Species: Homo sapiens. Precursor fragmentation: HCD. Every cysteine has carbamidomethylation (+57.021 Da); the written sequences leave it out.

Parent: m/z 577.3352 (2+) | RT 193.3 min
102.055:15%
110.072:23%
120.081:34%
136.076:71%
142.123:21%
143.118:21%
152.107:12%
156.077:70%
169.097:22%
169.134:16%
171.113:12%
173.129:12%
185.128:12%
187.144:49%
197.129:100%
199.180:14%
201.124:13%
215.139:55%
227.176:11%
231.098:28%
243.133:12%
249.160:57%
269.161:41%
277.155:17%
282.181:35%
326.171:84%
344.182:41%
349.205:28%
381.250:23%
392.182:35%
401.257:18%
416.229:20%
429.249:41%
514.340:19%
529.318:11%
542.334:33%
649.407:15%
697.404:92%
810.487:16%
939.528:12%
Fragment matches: [(102.055, "E immonium"), (110.072, "H immonium"), (120.081, "F immonium"), (156.077, "y1"), (169.097, "int(PA)"), (185.128, "int(AL)"), (187.144, "a2"), (197.129, "b2-H2O"), (215.139, "b2"), (231.098, "int(TE)"), (243.133, "int(EL)"), (269.161, "y2"), (282.181, "int(LPA)"), (326.171, "b3-H2O"), (344.182, "b3"), (349.205, "y6++"), (416.229, "y3"), (429.249, "int(PALF)"), (529.318, "y4"), (542.334, "int(PALFL)"), (697.404, "y6"), (810.487, "y7"), (939.528, "y8")]
First choice: LTELPALFLH - 99%
Monoisotopic mass: 1152.6543 Da; Precursor error: +1.3 ppm; Matched intensity: 69%; Bonds covered: 7 of 9; Source protein: Leucine-rich repeat serine/threonine-protein kinase 1 (LRRK1, Q38SD2); Protein positions: 392-401; Residues whose order the peaks leave open: L1-T2, P5-A6